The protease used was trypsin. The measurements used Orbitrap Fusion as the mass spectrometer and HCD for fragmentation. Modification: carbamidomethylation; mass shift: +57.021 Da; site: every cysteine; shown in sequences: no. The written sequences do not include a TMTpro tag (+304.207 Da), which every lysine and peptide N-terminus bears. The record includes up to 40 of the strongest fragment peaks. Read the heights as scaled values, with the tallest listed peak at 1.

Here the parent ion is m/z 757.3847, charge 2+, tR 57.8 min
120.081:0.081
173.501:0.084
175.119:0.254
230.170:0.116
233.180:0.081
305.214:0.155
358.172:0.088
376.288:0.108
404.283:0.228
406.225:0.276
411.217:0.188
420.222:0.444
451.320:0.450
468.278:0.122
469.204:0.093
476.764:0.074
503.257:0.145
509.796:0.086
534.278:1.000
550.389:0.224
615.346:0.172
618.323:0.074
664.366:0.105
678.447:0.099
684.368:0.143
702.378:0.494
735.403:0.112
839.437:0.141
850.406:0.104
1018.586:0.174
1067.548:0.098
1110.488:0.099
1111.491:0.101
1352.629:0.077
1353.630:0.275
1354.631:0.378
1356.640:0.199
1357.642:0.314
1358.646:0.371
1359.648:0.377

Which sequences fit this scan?
VMEAFEQAER
Match probability: 0.99

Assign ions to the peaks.
ion	m/z
y1+	175.119
y4+	503.257
y7+	850.406
y9+	1110.488
b1+	404.283
b3+	664.366
b4+	735.403
y3-NH3+	358.172
a1+	376.288
imm F	120.081
intact tag	305.214
y9+ 13C	1111.491